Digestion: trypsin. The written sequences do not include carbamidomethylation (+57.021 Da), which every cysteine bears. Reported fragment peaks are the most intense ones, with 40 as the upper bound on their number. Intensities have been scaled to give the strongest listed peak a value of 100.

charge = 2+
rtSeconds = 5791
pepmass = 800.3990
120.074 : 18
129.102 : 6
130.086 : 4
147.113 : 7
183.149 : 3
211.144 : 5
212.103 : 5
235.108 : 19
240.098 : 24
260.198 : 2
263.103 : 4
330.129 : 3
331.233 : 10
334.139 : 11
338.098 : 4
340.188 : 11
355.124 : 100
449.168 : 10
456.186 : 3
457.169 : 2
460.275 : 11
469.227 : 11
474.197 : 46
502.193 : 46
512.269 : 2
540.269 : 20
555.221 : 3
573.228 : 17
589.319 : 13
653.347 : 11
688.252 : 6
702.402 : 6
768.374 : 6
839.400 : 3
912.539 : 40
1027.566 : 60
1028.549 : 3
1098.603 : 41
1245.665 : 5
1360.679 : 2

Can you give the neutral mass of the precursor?
From (m/z − 1.00728) × 2 we get 1598.783 Da.

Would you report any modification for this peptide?
Yes, modified as follows: cyclisation to pyroglutamate on the N-terminus.

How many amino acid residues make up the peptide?
Residue count: 14.

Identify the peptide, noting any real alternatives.
[Gln->pyro-Glu]-QQDFADLPIEEALK
How sure: very strong, 98%
Could also be: none

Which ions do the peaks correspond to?
- 129.102: y1-H2O
- 130.086: y1-NH3
- 147.113: y1
- 183.149: internal LP-CO
- 211.144: internal LP
- 212.103: a2
- 235.108: internal DF-CO
- 240.098: b2
- 260.198: y2
- 263.103: internal DF
- 330.129: internal EEA
- 331.233: y3
- 334.139: internal DFA
- 338.098: b3-NH3
- 340.188: internal PIE
- 355.124: b3
- 449.168: internal DFAD
- 460.275: y4
- 469.227: internal PIEE
- 474.197: a4
- 502.193: b4
- 540.269: internal PIEEA
- 555.221: b5-H2O
- 573.228: b5
- 589.319: y5
- 653.347: internal PIEEAL
- 688.252: b6
- 702.402: y6
- 912.539: y8
- 1027.566: y9
- 1098.603: y10
- 1245.665: y11